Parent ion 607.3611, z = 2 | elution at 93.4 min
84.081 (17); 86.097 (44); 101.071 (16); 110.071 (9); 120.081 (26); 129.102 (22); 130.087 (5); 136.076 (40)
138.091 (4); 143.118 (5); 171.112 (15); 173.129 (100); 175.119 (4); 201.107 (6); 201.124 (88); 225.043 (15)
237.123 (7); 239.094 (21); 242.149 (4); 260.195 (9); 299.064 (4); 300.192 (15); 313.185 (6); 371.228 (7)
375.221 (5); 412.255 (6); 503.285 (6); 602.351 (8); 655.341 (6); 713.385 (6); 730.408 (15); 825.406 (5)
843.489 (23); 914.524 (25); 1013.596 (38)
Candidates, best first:
#1 TVVAIQVQDLK (0.99)
PTMs: none | Calculated monoisotopic mass: 1212.7078 Da | Precursor error: -0.1 ppm | Matched intensity: 77% | Organism: Caenorhabditis elegans | Precursor neutral mass: 1212.708 Da | Residues the ladder does not order: T1-V2, L10-K11
Fragment assignments: 84.08 -> imm(K-NH3), 86.10 -> imm(L/I), 101.07 -> imm(Q), 129.10 -> y1-H2O, 130.09 -> y1-NH3, 143.12 -> internal VA-CO, 171.11 -> internal VA, 173.13 -> a2, 201.12 -> b2, 242.15 -> internal IQ, 260.20 -> y2, 300.19 -> b3, 313.19 -> internal AIQ, 371.23 -> b4, 375.22 -> y3, 412.26 -> internal VAIQ, 503.29 -> y4, 602.35 -> y5, 713.39 -> y6-NH3, 730.41 -> y6, 843.49 -> y7, 914.52 -> y8, 1013.60 -> y9

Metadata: The specimen is from Caenorhabditis elegans. Experimental condition: material: whole animals, neuronal proteins labelled by TurboID; genotype: pan-neuronal pkc-1(A160E) gain of function; pan-neuronal TurboID; time: young adult; extract: streptavidin-enriched proteins, total peptides. Enzyme: trypsin. Instrument: Q Exactive HF (fragmentation by HCD).